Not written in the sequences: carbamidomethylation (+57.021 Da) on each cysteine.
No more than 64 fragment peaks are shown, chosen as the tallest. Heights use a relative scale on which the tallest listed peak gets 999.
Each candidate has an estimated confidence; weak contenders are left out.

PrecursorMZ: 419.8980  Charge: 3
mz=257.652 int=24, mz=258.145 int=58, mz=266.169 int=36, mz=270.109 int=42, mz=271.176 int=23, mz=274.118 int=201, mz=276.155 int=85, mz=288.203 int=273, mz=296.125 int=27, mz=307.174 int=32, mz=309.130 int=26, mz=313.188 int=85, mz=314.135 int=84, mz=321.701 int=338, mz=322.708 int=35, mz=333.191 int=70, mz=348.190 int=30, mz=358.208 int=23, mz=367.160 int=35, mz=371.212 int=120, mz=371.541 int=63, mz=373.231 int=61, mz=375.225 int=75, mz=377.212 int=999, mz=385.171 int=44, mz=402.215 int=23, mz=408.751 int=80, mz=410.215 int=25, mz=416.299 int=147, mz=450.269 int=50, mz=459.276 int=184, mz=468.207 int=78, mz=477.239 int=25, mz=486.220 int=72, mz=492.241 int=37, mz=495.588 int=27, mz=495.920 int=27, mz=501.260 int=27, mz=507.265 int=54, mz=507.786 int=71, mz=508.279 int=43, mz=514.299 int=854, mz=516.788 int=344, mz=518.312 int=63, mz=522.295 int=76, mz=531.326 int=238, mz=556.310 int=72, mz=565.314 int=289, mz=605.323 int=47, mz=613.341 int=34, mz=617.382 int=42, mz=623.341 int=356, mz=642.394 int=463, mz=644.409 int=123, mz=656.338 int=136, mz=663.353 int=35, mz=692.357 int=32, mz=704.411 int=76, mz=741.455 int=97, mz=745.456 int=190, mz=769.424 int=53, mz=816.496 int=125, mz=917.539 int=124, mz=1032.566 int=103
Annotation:
y10+++	377.212
y4-NH3+	514.299
y9++	516.788
y10++	565.314
y2+	288.203
y4+	531.326
y6+	745.456
y8++	459.276
y3+	416.299
y7+	816.496
y8+	917.539
y5+	644.409
y9+	1032.566
internal PDT	314.135
y7++	408.751
internal PDTAT	486.220
y10-H2O++	556.310
y9-H2O++	507.786
y6++	373.231
y8-H2O++	450.269
internal APDT	385.171
y9-NH3++	508.279
y4++	266.169
y5++	322.708
internal PDT-H2O	296.125
y4-NH3++	257.652
y2-NH3+	271.176
Candidate: GAPDTATLDKLR
Match probability: 0.99
PTMs: none | Theoretical neutral mass: 1256.6725 Da | Mass error: -0.2 ppm | Explained intensity: 60% | Bond coverage: 9 of 11 | Organism: Myxococcus xanthus | Precursor neutral mass: 1256.672 Da

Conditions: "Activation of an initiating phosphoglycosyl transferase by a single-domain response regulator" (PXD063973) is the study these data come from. The sample derives from Myxococcus xanthus DK 1622. Sample details: strain: DK1622 background; material: cells. The enzyme used for digestion was trypsin. Instrument and fragmentation method: Orbitrap Exploris 480, HCD.